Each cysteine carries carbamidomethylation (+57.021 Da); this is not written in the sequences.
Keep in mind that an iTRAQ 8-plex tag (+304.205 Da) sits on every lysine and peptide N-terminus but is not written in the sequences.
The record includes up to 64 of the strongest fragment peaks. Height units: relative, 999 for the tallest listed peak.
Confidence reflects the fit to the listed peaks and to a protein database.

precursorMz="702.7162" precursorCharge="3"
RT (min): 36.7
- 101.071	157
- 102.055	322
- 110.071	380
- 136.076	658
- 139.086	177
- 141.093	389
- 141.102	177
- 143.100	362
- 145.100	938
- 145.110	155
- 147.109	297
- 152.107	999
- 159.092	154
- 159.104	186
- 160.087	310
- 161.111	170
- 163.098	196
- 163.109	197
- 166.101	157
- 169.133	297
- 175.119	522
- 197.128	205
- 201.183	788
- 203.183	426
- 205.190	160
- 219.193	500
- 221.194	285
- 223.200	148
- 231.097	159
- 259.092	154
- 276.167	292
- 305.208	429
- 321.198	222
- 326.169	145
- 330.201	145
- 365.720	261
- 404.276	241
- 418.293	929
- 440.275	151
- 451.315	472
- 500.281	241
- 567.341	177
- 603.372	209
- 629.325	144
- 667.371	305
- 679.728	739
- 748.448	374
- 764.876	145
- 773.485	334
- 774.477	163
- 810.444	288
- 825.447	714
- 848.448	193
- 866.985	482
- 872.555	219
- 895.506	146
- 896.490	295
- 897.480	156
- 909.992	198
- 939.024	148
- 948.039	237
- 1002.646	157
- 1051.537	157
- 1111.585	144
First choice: LGTTAFSEVAPVELRPD
Conf.: secure, 99%
Theoretical neutral mass: 2105.1311 Da; Error: -2.1 ppm; Share of listed intensity explained: 18%; Backbone bonds with an ion: 9 of 16; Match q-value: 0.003; Organism: Microcystis aeruginosa; Stretches of unproven order: G2-A5, S7-E8, P11-V12, L14-R15, P16-D17
Matched peaks:
102.055 Imm-E
231.097 y2
418.293 b1
500.281 y4
629.325 y5
748.448 b5
825.447 y7
895.506 b6
896.490 y8
1111.585 b8

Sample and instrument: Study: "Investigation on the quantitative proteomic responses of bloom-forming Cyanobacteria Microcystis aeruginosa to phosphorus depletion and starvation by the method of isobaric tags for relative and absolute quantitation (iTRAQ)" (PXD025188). Organism: Microcystis aeruginosa. The sample was digested using trypsin. Spectra were acquired by HCD fragmentation; the instrument was Q Exactive HF.